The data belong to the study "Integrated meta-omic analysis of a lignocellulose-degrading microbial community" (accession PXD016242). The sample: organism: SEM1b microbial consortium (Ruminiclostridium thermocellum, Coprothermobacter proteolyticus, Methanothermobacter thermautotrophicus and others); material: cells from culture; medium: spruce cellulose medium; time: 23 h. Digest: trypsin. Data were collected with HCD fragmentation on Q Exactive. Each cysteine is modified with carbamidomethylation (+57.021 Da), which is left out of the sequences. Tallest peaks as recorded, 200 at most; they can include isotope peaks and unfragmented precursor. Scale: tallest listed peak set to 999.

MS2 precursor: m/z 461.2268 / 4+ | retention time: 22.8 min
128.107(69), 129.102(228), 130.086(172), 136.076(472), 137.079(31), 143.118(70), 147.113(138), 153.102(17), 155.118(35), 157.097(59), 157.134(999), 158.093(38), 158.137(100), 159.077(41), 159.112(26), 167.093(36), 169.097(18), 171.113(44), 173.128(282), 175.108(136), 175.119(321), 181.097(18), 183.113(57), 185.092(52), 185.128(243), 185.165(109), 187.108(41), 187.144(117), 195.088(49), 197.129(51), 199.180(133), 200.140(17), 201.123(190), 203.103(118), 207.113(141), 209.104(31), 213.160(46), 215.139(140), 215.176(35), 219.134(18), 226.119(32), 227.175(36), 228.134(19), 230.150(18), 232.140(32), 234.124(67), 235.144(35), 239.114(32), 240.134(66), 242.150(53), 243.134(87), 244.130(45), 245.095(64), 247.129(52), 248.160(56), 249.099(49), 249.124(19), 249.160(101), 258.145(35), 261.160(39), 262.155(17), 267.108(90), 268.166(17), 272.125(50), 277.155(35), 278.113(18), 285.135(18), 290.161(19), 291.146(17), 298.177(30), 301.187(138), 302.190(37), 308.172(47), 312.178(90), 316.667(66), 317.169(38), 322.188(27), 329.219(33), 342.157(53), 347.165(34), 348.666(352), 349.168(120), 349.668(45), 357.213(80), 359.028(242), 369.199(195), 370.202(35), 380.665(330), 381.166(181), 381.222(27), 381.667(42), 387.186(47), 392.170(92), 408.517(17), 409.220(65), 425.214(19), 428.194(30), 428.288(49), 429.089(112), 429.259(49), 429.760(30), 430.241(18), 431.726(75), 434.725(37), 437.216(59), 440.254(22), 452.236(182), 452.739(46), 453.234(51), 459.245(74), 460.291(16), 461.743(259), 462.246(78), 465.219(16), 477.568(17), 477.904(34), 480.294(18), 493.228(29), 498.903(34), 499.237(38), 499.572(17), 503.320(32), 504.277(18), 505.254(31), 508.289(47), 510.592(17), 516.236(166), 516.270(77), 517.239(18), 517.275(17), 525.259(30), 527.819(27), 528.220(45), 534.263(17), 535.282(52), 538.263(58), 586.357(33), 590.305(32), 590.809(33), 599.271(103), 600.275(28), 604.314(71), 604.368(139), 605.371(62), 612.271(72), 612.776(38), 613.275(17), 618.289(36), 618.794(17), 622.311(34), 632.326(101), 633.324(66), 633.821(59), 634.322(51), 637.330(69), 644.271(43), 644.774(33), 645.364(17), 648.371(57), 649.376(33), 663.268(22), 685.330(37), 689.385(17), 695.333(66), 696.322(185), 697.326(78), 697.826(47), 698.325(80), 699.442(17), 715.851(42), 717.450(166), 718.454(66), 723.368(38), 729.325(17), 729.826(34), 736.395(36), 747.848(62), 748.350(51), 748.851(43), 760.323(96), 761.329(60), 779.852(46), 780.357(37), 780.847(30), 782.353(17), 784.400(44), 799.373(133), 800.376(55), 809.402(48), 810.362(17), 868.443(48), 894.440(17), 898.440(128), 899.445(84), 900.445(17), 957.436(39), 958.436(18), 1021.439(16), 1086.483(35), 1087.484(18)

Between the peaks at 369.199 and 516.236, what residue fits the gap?
Difference 147.037, in line with methionine (M) with oxidation (residue mass 147.035).

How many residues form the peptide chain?
16 residues.

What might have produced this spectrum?
1. AIVTGLHEFNPM[+15.9949]M[+15.9949]GHR (very strong, 99%)

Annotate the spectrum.
a2 (157.134), y6-CH4SO++ (348.666), y6++ (380.665), y1 (175.119), b2 (185.128), y3 (369.199), y6-CH4SO (696.322), y4-CH4SO (452.236), y6++ isotope (381.166), y4 (516.236), y6-CH4SO++ isotope (349.168), y5-CH4SO (599.271), a2 isotope (158.137), y6 (760.323), y2 (312.178), y12-CH4SO++ 2nd isotope (698.325), y12-CH4SO++ (697.326), y10-CH4SO++ (612.271), int. VTG-H2O (240.134), int. TGLH (409.220), y13-CH4SO++ (747.848), y6 isotope (761.329), int. GLHE (437.216), y13-CH4SO++ isotope (748.350), y12-CH4SO++ isotope (697.826), int. GLH (308.172), y13++ (779.852), y6-CH4SO++ 2nd isotope (349.668), int. HEFN (528.220), y10++ (644.271), y13-CH4SO++ 2nd isotope (748.851), y6++ 2nd isotope (381.667), y8-CH4SO (957.436), y10-CH4SO++ isotope (612.776), y1-NH3 (158.093), y13++ isotope (780.357), y3 isotope (370.202), int. VTG (258.145), y9-CH4SO (1086.483), b11++ isotope (590.809), y10++ isotope (644.774), b11++ (590.305), y5-CH4SO isotope (600.275), y5 (663.268), y9-CH4SO isotope (1087.484), y8-CH4SO isotope (958.436), y4 isotope (517.239), y7-CH4SO (810.362), y12++ (729.325), y10-CH4SO++ 2nd isotope (613.275), y8 (1021.439)

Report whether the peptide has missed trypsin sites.
No missed cleavages.

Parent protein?
Pyruvate, phosphate dikinase (Cthe_1308, A3DF11, Acetivibrio thermocellus), residues 651 to 666.

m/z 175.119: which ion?
m/z 175.119 is y1: the last residue (R), charge 1+.